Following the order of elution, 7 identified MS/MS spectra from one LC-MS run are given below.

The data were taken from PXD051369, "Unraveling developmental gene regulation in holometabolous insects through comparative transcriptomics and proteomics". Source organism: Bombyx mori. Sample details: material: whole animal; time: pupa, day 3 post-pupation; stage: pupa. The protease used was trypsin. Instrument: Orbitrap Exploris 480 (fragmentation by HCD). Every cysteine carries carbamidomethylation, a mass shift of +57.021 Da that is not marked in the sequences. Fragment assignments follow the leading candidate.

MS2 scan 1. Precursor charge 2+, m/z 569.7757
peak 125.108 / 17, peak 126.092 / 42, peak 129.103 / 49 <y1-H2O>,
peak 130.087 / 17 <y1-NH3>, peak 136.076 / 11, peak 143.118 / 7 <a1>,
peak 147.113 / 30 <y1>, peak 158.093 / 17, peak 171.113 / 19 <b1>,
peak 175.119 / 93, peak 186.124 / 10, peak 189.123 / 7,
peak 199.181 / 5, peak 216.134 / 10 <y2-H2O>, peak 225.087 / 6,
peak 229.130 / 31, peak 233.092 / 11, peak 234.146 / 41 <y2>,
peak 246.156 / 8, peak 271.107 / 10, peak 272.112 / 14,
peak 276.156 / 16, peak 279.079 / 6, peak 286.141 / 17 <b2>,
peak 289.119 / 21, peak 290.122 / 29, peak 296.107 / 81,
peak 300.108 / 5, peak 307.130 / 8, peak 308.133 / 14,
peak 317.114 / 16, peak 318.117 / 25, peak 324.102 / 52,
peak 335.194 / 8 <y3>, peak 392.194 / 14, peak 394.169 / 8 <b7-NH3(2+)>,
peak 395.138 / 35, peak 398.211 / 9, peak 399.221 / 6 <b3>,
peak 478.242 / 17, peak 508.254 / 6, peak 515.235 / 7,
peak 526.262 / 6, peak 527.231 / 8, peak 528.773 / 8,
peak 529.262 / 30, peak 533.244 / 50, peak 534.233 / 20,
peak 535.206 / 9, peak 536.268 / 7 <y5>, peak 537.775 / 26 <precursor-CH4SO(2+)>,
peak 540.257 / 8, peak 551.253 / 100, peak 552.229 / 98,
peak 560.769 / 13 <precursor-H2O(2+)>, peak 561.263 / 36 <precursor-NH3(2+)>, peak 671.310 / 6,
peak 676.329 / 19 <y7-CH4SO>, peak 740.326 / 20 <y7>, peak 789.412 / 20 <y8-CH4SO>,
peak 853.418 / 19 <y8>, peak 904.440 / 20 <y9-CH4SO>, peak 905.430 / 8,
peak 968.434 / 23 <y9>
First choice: (ac)-KDLGM(ox)SNTSK - high
Matched intensity: 29%; Order not shown by the fragments: G4-M5, S6-N7

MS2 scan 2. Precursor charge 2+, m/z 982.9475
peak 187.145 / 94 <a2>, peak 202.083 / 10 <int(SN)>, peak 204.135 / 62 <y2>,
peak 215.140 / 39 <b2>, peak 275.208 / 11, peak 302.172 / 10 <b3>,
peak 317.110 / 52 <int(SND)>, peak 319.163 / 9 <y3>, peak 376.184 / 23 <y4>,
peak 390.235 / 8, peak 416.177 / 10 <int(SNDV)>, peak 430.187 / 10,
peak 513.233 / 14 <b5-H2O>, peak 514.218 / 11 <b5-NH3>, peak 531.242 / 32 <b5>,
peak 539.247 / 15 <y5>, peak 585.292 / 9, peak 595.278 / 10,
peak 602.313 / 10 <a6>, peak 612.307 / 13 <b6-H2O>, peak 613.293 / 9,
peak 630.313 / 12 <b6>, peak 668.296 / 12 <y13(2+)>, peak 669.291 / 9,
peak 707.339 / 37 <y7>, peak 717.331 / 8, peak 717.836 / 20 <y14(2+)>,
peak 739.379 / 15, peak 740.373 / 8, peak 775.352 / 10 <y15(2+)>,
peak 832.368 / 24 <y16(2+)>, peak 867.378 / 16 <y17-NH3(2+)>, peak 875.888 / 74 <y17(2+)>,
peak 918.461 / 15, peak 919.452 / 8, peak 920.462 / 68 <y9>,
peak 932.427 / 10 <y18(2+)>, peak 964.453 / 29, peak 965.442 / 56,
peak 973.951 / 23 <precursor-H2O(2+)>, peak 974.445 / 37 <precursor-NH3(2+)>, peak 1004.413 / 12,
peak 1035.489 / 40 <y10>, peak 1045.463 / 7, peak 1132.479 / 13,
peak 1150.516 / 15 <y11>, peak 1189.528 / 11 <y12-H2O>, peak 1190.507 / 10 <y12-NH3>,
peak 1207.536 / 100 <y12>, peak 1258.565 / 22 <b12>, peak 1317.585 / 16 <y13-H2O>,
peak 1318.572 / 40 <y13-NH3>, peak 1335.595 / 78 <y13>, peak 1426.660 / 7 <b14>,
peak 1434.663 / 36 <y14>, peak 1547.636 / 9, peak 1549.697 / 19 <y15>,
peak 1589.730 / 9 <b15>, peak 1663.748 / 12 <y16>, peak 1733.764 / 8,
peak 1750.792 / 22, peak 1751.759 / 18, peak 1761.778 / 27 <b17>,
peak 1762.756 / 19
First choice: TLSNDVQGDDGRPAYGDGK - very high
Matched intensity: 79%; Order not shown by the fragments: G11-R12, P13-A14, G18-K19

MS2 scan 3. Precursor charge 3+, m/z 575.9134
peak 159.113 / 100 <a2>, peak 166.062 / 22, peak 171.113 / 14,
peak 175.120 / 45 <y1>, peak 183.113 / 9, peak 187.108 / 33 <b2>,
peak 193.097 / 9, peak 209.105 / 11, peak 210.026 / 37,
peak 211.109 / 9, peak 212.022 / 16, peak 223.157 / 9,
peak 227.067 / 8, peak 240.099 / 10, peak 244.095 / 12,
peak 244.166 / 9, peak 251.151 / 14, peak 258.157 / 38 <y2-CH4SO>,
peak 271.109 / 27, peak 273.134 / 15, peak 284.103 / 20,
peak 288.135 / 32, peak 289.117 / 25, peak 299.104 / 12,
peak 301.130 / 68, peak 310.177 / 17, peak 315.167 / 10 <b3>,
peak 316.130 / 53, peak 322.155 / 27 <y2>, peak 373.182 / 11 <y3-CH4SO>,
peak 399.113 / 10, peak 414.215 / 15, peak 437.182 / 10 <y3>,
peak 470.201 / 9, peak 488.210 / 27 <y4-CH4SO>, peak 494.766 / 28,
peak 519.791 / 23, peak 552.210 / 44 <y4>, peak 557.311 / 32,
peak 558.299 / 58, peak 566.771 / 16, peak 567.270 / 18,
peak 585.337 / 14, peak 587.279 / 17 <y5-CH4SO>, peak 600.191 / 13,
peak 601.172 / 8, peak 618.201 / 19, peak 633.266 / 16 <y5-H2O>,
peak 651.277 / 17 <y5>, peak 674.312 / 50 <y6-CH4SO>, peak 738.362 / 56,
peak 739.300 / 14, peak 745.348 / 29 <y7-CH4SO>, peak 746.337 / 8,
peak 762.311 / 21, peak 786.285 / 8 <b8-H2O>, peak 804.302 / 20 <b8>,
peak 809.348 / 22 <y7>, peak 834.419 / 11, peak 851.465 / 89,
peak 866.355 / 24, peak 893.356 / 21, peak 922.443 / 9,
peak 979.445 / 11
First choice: SVQDN(deam)GSDLASVDDM(ox)R - high
Matched intensity: 35%; Protein match: Transferrin (692564, O97158); Species: Bombyx mori; Order not shown by the fragments: S1-V2, D4-D8, A10-S11

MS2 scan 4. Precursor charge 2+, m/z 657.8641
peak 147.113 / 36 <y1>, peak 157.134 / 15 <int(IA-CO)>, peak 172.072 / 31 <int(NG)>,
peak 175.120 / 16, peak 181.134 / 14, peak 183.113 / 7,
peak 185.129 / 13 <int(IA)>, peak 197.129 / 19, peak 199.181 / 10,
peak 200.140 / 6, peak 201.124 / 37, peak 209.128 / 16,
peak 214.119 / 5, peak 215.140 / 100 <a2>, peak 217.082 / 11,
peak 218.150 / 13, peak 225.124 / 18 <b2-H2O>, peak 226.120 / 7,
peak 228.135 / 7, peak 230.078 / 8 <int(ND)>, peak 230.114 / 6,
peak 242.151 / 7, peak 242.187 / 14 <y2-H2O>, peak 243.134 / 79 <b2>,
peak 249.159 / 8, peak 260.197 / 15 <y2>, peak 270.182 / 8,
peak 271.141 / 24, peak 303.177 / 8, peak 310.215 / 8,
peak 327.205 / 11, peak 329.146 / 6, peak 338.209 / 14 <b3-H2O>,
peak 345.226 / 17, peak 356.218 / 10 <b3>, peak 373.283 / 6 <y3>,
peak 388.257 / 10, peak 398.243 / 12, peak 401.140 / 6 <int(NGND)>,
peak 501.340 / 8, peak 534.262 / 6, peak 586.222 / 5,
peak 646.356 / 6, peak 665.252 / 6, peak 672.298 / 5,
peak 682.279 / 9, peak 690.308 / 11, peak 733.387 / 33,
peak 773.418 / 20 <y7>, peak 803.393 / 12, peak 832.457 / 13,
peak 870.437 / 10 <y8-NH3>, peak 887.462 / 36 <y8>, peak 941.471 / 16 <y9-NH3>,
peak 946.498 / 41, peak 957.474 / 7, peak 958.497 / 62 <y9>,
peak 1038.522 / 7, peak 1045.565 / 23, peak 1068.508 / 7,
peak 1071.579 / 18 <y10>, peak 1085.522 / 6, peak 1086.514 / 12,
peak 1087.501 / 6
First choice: ELIANNGNDIIK selected as M+1 - high
Matched intensity: 50%; Protein match: Odorant binding protein (fmxg18C17, C4TQH4); Species: Bombyx mori; Order not shown by the fragments: E1-L2, N6-D9

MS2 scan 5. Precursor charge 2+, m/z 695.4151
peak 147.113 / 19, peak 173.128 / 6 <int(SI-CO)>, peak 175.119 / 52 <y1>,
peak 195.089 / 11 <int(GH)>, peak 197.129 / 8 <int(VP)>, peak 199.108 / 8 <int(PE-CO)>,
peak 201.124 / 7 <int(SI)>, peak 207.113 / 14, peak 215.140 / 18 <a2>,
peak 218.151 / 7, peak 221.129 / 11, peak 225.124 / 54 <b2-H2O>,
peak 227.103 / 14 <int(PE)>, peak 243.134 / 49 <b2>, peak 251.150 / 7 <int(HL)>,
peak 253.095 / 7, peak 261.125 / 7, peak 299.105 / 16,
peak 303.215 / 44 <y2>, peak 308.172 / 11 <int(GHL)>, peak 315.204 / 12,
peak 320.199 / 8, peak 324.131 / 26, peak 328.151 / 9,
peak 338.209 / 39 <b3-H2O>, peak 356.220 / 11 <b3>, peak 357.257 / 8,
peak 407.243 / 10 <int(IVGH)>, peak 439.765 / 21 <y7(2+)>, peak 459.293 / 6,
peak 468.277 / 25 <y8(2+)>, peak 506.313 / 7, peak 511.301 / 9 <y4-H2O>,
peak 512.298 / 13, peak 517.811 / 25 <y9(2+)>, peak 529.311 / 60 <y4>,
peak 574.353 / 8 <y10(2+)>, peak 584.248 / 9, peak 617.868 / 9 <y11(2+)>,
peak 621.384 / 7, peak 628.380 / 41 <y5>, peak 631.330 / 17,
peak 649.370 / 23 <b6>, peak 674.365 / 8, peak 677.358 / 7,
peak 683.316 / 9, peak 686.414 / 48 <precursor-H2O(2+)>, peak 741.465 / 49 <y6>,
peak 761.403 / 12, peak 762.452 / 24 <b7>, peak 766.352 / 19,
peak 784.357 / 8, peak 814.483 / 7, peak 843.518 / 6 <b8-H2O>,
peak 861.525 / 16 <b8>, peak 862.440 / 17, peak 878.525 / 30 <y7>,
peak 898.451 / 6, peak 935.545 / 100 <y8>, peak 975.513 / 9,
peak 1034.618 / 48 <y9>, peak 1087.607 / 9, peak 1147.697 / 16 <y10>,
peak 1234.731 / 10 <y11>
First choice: (ac)-LSIVGHLVPEKR - high
Matched intensity: 75%; Order not shown by the fragments: P9-E10

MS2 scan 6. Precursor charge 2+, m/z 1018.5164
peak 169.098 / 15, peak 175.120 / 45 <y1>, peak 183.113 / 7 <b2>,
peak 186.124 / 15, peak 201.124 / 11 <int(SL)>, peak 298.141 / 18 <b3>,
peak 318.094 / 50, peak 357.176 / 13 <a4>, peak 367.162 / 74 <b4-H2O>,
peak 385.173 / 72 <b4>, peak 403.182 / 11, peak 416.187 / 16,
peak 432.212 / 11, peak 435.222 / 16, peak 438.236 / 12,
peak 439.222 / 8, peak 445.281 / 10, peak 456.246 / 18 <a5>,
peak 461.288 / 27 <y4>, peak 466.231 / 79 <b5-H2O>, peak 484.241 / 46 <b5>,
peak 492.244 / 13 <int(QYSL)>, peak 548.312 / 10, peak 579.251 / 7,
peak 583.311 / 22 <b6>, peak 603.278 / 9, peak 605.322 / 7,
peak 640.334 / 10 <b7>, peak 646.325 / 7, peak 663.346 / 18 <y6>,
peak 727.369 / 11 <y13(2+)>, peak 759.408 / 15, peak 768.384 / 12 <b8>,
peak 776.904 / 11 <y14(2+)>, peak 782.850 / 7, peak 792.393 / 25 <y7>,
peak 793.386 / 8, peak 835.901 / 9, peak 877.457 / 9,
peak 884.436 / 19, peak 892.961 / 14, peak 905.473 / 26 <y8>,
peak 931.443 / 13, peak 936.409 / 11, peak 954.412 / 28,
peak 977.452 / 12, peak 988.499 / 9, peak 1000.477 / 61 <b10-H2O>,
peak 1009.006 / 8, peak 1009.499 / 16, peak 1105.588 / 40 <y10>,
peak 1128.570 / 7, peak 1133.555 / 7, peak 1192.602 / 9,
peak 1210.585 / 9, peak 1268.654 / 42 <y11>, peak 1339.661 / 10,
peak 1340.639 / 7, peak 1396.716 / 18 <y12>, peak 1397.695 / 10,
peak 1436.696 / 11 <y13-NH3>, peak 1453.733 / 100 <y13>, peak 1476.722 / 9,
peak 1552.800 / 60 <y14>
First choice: (+26)-VGDSVVGQYSLLESDGTKR - high
Matched intensity: 66%; Protein match: Putative cuticle protein (BmorCPR63, C0H6Q5); Species: Bombyx mori; Order not shown by the fragments: V1-G2, S10-L11, S14-D15, G16-K18

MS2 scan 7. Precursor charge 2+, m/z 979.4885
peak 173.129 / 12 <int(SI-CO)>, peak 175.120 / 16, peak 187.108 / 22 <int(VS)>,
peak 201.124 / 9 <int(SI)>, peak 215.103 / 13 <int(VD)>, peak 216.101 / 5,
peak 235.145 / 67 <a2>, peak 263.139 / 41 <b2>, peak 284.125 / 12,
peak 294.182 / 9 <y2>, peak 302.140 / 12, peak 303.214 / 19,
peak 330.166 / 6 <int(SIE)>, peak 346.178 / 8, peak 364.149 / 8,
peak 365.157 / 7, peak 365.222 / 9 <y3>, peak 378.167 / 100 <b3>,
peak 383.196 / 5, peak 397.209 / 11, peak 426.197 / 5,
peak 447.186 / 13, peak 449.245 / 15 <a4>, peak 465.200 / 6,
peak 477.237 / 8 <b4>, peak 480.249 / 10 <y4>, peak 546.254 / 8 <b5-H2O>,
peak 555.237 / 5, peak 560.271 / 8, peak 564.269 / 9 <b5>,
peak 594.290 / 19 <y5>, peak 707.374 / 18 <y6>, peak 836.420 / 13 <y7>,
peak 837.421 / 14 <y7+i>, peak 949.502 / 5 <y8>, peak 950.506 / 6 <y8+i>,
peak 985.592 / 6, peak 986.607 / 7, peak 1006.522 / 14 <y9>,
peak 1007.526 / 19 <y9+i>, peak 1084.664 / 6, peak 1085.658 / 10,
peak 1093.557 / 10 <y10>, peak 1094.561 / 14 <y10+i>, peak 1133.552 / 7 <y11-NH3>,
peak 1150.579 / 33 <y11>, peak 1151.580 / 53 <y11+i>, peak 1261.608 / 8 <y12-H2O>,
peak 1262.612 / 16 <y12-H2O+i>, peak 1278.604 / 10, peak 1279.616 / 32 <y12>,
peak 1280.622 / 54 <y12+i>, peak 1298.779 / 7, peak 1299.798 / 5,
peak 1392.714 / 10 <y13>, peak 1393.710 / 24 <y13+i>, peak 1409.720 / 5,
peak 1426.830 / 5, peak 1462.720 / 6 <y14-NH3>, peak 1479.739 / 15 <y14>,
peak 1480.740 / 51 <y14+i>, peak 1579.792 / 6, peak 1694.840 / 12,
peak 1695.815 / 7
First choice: YVDVSIEGSGLELNDAFK selected as M+2 - very high
Matched intensity: 77%; Order not shown by the fragments: Y1-V2, F17-K18